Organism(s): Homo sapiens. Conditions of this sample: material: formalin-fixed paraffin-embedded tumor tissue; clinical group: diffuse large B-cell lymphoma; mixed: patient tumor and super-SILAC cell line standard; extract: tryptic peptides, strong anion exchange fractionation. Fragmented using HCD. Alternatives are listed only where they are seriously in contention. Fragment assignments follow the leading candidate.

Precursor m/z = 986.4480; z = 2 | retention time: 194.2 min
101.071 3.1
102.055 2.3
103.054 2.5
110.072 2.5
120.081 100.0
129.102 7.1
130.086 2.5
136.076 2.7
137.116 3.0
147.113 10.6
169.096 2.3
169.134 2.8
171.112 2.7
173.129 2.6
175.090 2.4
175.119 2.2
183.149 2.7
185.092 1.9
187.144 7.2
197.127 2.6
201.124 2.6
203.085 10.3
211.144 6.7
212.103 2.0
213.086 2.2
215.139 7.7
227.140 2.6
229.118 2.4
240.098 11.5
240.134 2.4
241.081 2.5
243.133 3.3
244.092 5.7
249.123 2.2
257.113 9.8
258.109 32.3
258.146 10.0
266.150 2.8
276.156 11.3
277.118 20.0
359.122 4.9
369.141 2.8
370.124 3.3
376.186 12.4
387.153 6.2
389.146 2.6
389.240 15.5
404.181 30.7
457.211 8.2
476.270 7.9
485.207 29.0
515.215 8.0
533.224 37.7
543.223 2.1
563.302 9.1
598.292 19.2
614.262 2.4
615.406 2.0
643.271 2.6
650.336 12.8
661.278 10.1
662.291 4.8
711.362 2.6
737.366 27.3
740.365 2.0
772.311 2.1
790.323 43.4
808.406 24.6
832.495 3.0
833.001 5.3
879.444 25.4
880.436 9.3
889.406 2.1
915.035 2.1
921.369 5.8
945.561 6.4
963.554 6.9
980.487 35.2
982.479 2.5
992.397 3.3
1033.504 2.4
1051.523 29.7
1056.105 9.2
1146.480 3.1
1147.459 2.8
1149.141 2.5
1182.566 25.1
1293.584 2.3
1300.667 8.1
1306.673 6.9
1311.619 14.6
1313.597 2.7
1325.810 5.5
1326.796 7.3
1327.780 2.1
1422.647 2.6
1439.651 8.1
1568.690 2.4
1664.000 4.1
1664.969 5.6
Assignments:
| m/z | ion |
|---|---|
| 120.081 | Imm-F |
| 790.323 | b6 |
| 980.487 | y10 |
| 1051.523 | y11 |
| 737.366 | y7 |
| 879.444 | y9 |
| 1182.566 | y12 |
| 808.406 | y8 |
| 277.118 | int. FE |
| 389.240 | y3 |
| 1311.619 | y13 |
| 650.336 | y6 |
| 276.156 | y2 |
| 147.113 | y1 |
| 203.085 | int. MA |
| 661.278 | b5 |
| 258.146 | y2-H2O |
| 563.302 | y5 |
| 476.270 | y4 |
| 129.102 | y1-H2O |
| 921.369 | b7 |
| 244.092 | int. EN |
| 992.397 | b8 |
| 243.133 | a2 |
| 1146.480 | b10-H2O |
| 1147.459 | b10-NH3 |
| 643.271 | b5-H2O |
| 173.129 | int. SL-CO |
| 201.124 | int. SL |
| 130.086 | y1-NH3 |
| 1033.504 | y11-H2O |
| 175.090 | int. MA-CO |
| 1293.584 | y13-H2O |
| 102.055 | Imm-E |
| 249.123 | int. FE-CO |
| 772.311 | b6-H2O |
Assignment: (+42.01)-LDFENEMATAASSSSLEK (confident)
Modified residues: acetylation on the N-terminus
Chemical formula: C82H130N20O34S
Calculated monoisotopic mass: 1970.8779 Da
Intensity explained: 55%
Order not shown by the fragments: L1-N5